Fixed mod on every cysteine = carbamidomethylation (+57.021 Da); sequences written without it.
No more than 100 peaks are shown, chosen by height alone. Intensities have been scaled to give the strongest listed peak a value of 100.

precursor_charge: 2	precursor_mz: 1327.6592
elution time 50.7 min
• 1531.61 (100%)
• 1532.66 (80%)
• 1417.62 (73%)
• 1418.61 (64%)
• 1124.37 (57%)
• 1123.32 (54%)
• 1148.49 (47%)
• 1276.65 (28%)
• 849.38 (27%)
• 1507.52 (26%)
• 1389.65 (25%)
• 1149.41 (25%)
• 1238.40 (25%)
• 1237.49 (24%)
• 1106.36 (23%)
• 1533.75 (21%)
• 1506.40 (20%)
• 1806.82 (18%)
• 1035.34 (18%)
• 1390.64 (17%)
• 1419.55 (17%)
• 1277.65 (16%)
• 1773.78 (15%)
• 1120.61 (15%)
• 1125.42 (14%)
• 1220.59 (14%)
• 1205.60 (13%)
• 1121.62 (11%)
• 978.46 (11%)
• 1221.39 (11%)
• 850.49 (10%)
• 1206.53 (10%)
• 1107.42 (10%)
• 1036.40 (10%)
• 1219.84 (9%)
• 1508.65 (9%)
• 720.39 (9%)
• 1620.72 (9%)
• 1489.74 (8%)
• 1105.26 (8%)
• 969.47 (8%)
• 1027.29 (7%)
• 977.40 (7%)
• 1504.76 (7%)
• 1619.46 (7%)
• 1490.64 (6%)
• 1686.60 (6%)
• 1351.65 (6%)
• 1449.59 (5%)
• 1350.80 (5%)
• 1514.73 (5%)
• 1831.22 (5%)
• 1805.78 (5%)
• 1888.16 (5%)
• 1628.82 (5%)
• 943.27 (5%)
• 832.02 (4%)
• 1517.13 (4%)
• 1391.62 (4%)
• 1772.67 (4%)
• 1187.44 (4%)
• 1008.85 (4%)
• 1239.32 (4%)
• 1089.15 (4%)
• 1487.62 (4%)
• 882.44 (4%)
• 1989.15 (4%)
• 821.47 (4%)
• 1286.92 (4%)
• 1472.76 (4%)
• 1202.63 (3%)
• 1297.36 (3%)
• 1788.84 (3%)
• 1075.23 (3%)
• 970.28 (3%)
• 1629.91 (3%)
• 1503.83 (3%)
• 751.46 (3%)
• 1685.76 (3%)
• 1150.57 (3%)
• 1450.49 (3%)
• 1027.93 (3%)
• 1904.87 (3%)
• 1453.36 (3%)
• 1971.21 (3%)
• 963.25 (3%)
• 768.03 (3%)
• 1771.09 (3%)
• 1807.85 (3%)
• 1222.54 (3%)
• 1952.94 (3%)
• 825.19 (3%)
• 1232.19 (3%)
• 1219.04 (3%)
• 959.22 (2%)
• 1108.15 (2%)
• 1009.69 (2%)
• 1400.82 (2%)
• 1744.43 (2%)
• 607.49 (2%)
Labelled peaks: 720.39 (b7) | 768.03 (y6) | 825.19 (y7) | 849.38 (b8) | 850.49 (b8 isotope) | 882.44 (y8) | 969.47 (y9) | 970.28 (y9 isotope) | 1035.34 (b9) | 1036.40 (b9 isotope) | 1105.26 (y11-H2O) | 1106.36 (y11-NH3) | 1107.42 (y11-NH3 isotope) | 1120.61 (a10) | 1123.32 (y11) | 1148.49 (b10) | 1149.41 (b10 isotope) | 1187.44 (b11-H2O) | 1205.60 (b11) | 1206.53 (b11 isotope) | 1237.49 (y12) | 1389.65 (a13) | 1417.62 (b13) | 1418.61 (b13 isotope) | 1449.59 (y14) | 1450.49 (y14 isotope) | 1506.40 (y15) | 1514.73 (b14-NH3) | 1531.61 (b14) | 1532.66 (b14 isotope) | 1628.82 (b15) | 1629.91 (b15 isotope) | 1685.76 (b16) | 1772.67 (b17) | 1805.78 (y17)
Match: (pyro)-QRPGQGLEWIGVINPGSGGTNYNEK, very strong, 99%
PTMs: cyclisation to pyroglutamate on the N-terminus; Formula: C116H176N34O38; Monoisotopic mass: 2653.2885 Da; Mass error: +5.8 ppm; Intensity explained: 58%; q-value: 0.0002; Order not shown by the fragments: Q1-L7, V12-I13, T20-K25

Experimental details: The sample was taken from Mus musculus. Ventricular lysates immunoprecipitated (anti-RyR2, IgG or beads only) on Protein G agarose, SDS-PAGE, lanes cut into 10 slices, in-gel digestion; nanoLC-MS/MS on LTQ Orbitrap Discovery; MaxQuant LFQ and Proteome Discoverer PSM counts. Sample conditions: material: heart ventricle lysate. The digestion used trypsin. Run on LTQ Orbitrap Discovery, fragmented with CID. Fragment m/z values are accurate only to about 0.5.